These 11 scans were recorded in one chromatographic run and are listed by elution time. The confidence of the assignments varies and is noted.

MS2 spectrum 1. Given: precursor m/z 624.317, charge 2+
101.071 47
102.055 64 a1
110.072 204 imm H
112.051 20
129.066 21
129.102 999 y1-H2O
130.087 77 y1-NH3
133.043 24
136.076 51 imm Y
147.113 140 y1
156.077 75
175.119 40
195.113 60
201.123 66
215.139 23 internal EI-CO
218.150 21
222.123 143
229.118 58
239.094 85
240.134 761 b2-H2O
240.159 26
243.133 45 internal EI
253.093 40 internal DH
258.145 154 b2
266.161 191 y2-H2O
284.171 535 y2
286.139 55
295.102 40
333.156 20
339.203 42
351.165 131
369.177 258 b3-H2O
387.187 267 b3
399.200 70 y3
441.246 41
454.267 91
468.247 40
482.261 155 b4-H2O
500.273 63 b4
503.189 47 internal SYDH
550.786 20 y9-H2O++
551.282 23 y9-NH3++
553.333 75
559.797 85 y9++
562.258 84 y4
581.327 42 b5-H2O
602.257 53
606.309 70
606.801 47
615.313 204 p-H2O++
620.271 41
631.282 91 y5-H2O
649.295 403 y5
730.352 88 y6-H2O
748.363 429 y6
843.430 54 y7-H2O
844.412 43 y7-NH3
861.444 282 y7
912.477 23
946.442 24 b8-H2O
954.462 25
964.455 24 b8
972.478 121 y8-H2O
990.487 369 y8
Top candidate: EKEIVSYDHK
Chance of being right: 99%
Alternative assignments: none close
Elemental formula: C55H86N14O19
Calculated monoisotopic mass: 1246.6194 Da
Intensity explained: 82%
Order taken from the database: none

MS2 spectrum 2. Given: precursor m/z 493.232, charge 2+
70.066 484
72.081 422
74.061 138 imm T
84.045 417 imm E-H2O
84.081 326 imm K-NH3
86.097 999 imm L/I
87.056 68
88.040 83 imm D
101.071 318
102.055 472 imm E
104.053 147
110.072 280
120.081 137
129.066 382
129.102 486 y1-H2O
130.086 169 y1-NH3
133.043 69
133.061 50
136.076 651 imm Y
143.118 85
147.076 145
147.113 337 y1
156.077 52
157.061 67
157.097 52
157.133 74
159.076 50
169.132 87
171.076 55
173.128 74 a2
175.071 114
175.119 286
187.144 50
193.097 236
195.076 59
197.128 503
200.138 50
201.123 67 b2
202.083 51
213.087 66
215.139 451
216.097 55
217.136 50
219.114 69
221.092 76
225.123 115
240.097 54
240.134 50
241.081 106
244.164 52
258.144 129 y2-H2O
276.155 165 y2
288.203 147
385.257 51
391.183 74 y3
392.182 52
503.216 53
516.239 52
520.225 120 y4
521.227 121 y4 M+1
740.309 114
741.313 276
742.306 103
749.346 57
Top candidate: LSTYEDEK via the M+1 peak
Chance of being right: 80%
Alternative assignments: anything else (prob. 20%)

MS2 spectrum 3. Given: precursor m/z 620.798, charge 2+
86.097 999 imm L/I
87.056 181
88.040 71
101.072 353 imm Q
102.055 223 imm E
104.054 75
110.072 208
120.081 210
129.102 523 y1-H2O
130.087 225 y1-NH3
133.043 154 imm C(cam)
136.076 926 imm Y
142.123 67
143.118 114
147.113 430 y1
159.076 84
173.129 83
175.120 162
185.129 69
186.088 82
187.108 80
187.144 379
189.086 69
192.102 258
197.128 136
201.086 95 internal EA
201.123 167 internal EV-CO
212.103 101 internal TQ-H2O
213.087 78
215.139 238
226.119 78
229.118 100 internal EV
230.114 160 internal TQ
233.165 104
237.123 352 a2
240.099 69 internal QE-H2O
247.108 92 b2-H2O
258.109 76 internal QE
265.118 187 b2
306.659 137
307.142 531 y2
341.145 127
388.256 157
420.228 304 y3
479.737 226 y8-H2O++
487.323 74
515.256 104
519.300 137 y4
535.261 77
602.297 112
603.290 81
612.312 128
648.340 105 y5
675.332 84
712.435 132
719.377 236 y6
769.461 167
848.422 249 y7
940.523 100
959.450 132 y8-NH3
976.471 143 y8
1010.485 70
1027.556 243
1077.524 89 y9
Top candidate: YTQEAEVIC(cam)K
Chance of being right: 99%
Alternative assignments: none close
Elemental formula: C53H85N13O19S
Calculated monoisotopic mass: 1239.5805 Da
Intensity explained: 62%
From protein: Uncharacterized protein (GL50803_0011700, A8B7I6)
Order taken from the database: none

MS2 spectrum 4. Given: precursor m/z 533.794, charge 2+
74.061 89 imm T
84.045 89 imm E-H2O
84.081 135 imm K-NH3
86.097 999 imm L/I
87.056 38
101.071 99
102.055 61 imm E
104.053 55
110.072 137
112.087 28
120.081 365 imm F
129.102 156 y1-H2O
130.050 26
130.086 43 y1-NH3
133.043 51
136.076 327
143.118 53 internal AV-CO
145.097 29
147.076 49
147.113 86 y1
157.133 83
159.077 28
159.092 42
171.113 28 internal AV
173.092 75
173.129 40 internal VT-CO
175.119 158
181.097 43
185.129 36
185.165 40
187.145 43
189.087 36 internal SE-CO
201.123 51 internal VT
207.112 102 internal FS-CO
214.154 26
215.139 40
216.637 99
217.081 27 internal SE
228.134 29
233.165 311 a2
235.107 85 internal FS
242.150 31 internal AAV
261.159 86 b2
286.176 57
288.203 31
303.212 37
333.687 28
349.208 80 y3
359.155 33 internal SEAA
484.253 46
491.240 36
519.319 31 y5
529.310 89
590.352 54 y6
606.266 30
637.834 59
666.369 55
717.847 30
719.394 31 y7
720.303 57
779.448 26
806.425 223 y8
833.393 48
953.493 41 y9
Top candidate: LFSEAAVTTK
Chance of being right: 99%
Alternative assignments: none close
Elemental formula: C48H79N11O16
Calculated monoisotopic mass: 1065.5706 Da
Intensity explained: 60%
From protein: Vacuolar ATP synthase subunit H (GL50803_0014961, A8BHG1)
Order taken from the database: A6-V7

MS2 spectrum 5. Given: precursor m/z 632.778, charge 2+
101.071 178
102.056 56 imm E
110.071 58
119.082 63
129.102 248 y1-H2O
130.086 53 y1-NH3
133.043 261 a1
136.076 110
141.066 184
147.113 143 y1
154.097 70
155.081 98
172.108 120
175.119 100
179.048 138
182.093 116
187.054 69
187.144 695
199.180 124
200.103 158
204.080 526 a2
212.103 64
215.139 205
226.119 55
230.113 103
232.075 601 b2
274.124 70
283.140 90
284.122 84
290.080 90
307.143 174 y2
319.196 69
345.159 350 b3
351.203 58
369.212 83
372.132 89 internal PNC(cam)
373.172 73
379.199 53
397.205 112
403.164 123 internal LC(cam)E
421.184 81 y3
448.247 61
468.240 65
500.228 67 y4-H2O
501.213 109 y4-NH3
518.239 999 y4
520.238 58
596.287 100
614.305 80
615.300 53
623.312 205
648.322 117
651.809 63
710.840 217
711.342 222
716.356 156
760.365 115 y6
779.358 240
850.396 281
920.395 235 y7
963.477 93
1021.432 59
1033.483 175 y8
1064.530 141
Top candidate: C(cam)ALC(cam)EIPNC(cam)K
Chance of being right: 99%
Alternative assignments: none close
Elemental formula: C50H85N15O17S3
Calculated monoisotopic mass: 1263.5410 Da
Intensity explained: 44%
Order taken from the database: C1-A2, E5-I6

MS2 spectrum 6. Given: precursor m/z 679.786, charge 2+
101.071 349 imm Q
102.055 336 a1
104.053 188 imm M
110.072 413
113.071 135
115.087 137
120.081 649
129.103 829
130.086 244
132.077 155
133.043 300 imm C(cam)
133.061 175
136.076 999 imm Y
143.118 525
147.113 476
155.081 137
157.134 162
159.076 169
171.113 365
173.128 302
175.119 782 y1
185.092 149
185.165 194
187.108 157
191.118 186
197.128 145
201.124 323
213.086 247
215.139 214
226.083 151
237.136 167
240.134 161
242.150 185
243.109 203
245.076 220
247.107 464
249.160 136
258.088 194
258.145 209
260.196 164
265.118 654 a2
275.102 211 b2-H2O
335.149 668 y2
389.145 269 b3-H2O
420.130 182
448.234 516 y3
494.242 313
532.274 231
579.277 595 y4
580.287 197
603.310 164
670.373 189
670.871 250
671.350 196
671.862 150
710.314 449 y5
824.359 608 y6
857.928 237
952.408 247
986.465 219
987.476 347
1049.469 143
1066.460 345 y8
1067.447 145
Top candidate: EYNQNMMIC(cam)R
Chance of being right: 99%
Alternative assignments: none close
Elemental formula: C54H87N17O18S3
Calculated monoisotopic mass: 1357.5577 Da
Intensity explained: 38%
From protein: 50S ribosomal protein L40e (GL50803_005665, A8BXE1)
Order taken from the database: E1-Y2, N3-Q4

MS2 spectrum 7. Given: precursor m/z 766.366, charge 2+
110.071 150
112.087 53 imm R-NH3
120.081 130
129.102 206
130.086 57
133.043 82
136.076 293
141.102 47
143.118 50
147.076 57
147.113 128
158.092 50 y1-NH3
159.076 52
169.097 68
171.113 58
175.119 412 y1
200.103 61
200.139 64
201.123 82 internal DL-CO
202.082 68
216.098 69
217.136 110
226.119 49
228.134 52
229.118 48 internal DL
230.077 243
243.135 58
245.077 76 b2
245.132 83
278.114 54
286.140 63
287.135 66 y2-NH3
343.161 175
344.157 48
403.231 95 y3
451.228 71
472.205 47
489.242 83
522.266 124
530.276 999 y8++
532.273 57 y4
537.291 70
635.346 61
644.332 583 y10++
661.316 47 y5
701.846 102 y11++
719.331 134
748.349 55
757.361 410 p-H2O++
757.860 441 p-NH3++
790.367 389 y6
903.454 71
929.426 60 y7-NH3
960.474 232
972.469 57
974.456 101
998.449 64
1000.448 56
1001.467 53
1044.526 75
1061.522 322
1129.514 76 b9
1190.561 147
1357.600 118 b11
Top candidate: EDLDLREEEVER
Chance of being right: 99%
Alternative assignments: none close
Elemental formula: C62H102N18O27
Calculated monoisotopic mass: 1530.7162 Da
Intensity explained: 49%
From protein: Ankyrin repeat protein 1 (GL50803_0041212, A0A644EYT1)
Order taken from the database: L3-D4, L5-R6, V10-E11

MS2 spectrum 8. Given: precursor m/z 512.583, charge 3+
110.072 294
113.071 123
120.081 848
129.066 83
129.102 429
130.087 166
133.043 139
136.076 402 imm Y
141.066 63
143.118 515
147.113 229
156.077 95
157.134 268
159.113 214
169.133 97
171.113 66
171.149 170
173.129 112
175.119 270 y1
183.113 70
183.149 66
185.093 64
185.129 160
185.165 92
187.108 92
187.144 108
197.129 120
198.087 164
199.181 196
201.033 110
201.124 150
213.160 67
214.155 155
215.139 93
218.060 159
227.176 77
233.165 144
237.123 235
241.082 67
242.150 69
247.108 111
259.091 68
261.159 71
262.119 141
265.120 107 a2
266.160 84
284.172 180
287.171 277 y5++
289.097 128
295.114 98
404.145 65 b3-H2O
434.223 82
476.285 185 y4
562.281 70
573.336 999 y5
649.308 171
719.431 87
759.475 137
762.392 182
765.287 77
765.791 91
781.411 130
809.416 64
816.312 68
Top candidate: EYEEAGGNIPSTIR
Chance of being right: 60%
Alternative assignments: anything else (prob. 40%)

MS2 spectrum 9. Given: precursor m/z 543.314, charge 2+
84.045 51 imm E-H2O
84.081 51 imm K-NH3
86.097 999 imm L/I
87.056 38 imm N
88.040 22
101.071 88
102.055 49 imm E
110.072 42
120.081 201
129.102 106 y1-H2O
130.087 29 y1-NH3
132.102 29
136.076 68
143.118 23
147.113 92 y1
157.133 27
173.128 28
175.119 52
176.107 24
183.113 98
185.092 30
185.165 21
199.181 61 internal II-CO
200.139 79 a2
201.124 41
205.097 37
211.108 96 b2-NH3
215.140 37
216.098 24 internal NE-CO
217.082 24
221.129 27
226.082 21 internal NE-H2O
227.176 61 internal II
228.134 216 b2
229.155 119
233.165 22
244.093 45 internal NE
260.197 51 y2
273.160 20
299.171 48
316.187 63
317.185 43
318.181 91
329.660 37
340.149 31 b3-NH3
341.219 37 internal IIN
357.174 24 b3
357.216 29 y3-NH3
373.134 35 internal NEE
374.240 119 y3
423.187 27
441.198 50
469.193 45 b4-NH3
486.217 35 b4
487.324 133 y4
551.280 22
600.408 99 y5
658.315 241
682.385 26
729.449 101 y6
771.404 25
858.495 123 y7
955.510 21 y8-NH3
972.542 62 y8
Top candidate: LNEEIINLK
Chance of being right: 99%
Alternative assignments: none close
Elemental formula: C48H84N12O16
Calculated monoisotopic mass: 1084.6128 Da
Intensity explained: 63%
From protein: Spindle pole protein (GL50803_0021444, A8BED1)
Order taken from the database: none

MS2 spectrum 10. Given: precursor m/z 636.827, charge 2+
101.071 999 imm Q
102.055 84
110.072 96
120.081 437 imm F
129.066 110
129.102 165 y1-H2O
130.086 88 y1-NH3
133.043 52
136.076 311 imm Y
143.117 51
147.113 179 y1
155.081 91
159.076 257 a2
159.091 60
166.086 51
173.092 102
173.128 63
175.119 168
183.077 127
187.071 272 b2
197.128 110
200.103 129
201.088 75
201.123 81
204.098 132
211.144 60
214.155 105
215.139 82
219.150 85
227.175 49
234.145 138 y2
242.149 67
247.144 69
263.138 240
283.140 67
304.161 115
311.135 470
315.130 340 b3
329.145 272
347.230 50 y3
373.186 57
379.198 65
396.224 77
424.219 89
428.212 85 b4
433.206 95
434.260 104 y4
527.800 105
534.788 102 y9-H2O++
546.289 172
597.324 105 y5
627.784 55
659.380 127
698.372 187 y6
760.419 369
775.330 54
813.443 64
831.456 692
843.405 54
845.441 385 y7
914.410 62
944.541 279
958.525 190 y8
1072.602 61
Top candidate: DAQLFTYSISK
Chance of being right: 99%
Alternative assignments: none close
Elemental formula: C58H89N13O19
Calculated monoisotopic mass: 1271.6398 Da
Intensity explained: 43%
From protein: Uncharacterized protein (GL50803_009780, A8BFU4)
Order taken from the database: D1-A2
Probably co-isolated: EAQIATLLEER [z=2] - y1 175.119, b2 201.088, y2 304.161, b3 329.145, y3 433.206, y4 546.289, y6 760.419, y7 831.456, y8 944.541, y9 1072.602

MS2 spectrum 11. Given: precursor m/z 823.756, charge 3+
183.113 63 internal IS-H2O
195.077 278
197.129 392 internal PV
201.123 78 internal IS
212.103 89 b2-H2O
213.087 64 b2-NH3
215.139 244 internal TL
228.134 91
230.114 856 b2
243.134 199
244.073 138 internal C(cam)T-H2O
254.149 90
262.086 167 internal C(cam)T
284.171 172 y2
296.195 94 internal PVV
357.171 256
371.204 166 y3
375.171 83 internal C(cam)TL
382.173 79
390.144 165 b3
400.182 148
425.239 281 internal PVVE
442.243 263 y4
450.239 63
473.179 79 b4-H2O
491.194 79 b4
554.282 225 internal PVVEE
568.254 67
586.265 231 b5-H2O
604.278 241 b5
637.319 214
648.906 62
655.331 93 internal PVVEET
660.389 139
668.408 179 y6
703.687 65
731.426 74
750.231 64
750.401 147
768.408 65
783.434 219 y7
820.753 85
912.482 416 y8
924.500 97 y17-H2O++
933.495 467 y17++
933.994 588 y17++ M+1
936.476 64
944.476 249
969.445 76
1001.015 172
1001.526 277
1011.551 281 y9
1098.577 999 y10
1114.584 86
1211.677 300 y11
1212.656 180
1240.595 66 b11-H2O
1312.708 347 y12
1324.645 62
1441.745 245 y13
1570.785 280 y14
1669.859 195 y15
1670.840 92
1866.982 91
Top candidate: TQC(cam)TLPVVEETISVEDLIASHK
Chance of being right: 99%
Alternative assignments: none close
Elemental formula: C106H177N27O38S
Calculated monoisotopic mass: 2468.2469 Da
Intensity explained: 72%
From protein: Ankyrin repeat protein 1 (GL50803_0014254, A8BPT0)
Order taken from the database: T1-Q2, P6-V7, H21-K22

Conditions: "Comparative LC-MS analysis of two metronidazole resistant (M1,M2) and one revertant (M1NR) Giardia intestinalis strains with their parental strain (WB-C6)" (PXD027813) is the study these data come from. The sample was sourced from Giardia lamblia ATCC 50803. The sample: material: trophozoite cells; medium: TYI-S-33; strain: WB-C6; genotype: parental, metronidazole sensitive. Protease: trypsin. MS instrument: Q Exactive Plus | fragmentation: HCD.